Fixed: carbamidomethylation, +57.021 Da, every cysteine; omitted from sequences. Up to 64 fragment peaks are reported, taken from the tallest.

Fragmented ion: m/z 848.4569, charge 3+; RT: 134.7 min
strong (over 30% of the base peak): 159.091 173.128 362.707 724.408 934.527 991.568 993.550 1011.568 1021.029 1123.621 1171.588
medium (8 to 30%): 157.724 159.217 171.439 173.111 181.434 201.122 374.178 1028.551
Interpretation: MELLAHLLGEKWMGPIPPAVNAR (low)
Fragment annotation: 724.408 y7, 991.568 y10, 159.091 immonium W, 362.707 y7++, 993.550 y18++, 374.178 b3

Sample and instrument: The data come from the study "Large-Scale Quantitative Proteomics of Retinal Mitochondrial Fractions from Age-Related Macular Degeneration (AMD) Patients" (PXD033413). Sample: Homo sapiens. Digestion enzyme: trypsin. Instrument = Orbitrap Fusion Lumos.